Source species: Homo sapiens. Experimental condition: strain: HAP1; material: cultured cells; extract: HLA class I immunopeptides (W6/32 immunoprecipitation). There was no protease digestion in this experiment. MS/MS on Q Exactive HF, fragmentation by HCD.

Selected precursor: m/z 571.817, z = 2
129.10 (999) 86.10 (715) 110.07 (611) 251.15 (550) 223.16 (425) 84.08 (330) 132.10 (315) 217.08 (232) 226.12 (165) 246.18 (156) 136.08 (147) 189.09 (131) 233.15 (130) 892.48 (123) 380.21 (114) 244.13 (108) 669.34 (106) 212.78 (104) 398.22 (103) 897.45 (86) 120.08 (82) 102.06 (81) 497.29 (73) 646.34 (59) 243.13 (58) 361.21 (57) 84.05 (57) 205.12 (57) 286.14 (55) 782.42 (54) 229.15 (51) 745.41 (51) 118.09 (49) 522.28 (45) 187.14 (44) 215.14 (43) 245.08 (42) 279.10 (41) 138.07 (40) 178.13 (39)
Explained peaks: 118.09 = y1 +V, 246.18 = y2 +K, 361.21 = y3 +D, 646.34 = y6 +GDL, 745.41 = y7 +V, 892.48 = y8 +F, 251.15 = b2 +HL, 398.22 = b3 +F, 497.29 = b4 +V, 669.34 = b6 +GD, 782.42 = b7 +L, 897.45 = b8 +D, 229.15 = y2-NH3, 380.21 = b3-H2O, 223.16 = a2, 244.13 = internal DK, 286.14 = internal GDL, 84.08 = immonium K-NH3, 86.10 = immonium L/I, 110.07 = immonium H, 120.08 = immonium F
Peptide matches:
* HLFVGDLDKV (confidence 0.99)
PTMs: none; Calculated mass: 1141.6132 Da; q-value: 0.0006; Precursor neutral mass: 1141.619 Da; Stretches of unproven order: H1-L2, G5-D6